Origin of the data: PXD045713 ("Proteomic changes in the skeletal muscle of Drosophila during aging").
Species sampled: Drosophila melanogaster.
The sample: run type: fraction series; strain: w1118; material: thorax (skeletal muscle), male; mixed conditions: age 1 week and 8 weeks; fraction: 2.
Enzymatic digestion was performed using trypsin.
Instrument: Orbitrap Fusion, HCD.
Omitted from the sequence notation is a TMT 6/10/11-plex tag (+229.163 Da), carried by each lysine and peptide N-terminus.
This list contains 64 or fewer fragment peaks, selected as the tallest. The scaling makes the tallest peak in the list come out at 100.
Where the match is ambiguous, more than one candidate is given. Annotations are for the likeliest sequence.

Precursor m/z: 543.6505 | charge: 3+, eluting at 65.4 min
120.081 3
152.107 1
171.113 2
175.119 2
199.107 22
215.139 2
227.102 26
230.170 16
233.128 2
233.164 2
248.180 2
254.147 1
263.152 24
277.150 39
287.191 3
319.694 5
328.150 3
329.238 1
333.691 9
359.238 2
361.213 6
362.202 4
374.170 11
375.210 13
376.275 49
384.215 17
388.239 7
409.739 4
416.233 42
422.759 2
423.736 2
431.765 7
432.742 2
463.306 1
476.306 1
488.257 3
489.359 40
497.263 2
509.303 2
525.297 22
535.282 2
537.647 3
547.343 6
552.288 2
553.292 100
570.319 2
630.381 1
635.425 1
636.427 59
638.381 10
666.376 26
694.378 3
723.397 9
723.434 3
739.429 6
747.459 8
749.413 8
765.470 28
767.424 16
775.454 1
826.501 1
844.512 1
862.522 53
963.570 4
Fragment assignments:
376.28,y1 +K
489.36,y2 +L
636.43,y3 +F
765.47,y4 +E
862.52,y5 +P
431.77,y5^2
963.57,y6 +T
287.19,b1 +G
416.23,b2 +E
553.29,b3 +H
277.15,b3^2
666.38,b4 +L
333.69,b4^2
767.42,b5 +T
384.22,b5^2
432.74,b6^2 +P
497.26,b7^2 +E
747.46,y4-18
844.51,y5-18
422.76,y5-18^2
535.28,b3-18
749.41,b5-18
375.21,b5-18^2
423.74,b6-18^2
488.26,b7-18^2
388.24,a2
525.30,a3
638.38,a4
739.43,a5
537.65,precursor-18^3
171.11,int TP-28
199.11,int TP
215.14,int LT
227.10,int PE
328.15,int TPE
374.17,int PEF
120.08,imm F
230.17,cleaved tag
Match: GEHLTPEFLK
Match probability: 99%
Elemental formula: C70[13C]8H123N15[15N]2O20; Monoisotopic mass: 1627.9339 Da; Mass error: -2.6 ppm; Residues the ladder does not order: none